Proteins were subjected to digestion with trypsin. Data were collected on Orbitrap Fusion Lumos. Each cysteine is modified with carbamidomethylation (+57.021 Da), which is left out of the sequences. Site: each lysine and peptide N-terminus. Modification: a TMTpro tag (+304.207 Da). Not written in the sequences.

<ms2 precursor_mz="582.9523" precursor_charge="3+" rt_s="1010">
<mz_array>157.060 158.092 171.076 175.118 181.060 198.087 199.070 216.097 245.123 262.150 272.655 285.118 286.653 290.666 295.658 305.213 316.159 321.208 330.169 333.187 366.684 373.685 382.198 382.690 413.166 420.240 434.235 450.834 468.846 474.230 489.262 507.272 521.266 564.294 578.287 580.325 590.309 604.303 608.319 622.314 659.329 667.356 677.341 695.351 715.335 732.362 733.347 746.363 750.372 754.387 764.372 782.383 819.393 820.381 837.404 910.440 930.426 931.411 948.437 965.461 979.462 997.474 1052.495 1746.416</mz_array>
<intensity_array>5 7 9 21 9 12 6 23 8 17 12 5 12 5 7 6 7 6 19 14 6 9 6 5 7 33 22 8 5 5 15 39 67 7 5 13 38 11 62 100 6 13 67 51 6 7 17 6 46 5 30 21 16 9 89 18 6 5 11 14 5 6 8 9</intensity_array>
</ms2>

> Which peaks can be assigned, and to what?
158.092 y1-NH3+
175.118 y1+
198.087 int SQ-H2O
216.097 int SQ
245.123 y2-NH3+
262.150 y2+
305.213 whole tag
316.159 y3-NH3+
333.187 y3+
366.684 y7-H2O++
420.240 b1+
434.235 y4+
474.230 y9-H2O++
489.262 b2-H2O+
507.272 b2+
521.266 y5+
580.325 a3+
590.309 b3-H2O+
604.303 y6-H2O+
608.319 b3+
622.314 y6+
667.356 a4+
677.341 b4-H2O+
695.351 b4+
732.362 y7-H2O+
733.347 y7-NH3+
750.372 y7+
754.387 a5+
764.372 b5-H2O+
782.383 b5+
819.393 y8-H2O+
820.381 y8-NH3+
837.404 y8+
910.440 b6+
948.437 y9-NH3+
965.461 y9+
979.462 b7-H2O+
997.474 b7+
1052.495 y10+

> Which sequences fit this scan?
N(deam)STSSQSQTSTASR
Certainty: 0.99